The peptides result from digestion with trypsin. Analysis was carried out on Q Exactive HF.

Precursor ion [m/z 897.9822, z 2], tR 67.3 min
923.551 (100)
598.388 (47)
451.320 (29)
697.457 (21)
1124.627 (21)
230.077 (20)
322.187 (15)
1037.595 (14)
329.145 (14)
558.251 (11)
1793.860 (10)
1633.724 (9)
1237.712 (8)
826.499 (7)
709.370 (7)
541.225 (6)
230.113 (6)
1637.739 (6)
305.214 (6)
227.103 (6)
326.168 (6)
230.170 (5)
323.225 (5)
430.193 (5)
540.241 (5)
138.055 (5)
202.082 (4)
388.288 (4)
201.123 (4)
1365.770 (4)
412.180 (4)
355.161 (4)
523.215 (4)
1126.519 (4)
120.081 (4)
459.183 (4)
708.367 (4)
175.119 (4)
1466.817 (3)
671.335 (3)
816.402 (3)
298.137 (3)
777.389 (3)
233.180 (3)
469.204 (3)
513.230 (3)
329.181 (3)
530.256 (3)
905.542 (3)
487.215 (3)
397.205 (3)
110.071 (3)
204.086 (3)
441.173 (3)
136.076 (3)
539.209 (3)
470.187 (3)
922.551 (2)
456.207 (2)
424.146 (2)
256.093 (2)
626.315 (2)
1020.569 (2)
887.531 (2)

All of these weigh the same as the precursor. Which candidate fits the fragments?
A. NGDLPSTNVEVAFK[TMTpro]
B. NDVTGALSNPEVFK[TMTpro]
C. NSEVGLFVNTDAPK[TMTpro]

Answer: B, NDVTGALSNPEVFK[TMTpro]. Matching b and y ions: 3 for A, 16 for B and 5 for C.

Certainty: secure, 99%
Explained peaks:
| m/z | ion |
|---|---|
| 120.08 | immonium F |
| 201.12 | int(VT) |
| 202.08 | a2 |
| 227.10 | int(PE) |
| 230.08 | b2 |
| 230.11 | int(TGA) |
| 305.21 | cleaved tag |
| 326.17 | int(PEV) |
| 329.15 | b3 |
| 329.18 | int(VTGA) |
| 412.18 | b4-H2O |
| 430.19 | b4 |
| 451.32 | y1 |
| 469.20 | b5-H2O |
| 470.19 | b5-NH3 |
| 487.22 | b5 |
| 530.26 | a6 |
| 540.24 | b6-H2O |
| 541.23 | b6-NH3 |
| 558.25 | b6 |
| 598.39 | y2 |
| 671.34 | b7 |
| 697.46 | y3 |
| 826.50 | y4 |
| 905.54 | y5-H2O |
| 923.55 | y5 |
| 1020.57 | y6-NH3 |
| 1037.60 | y6 |
| 1124.63 | y7 |
| 1237.71 | y8 |
| 1365.77 | y10 |
| 1466.82 | y11 |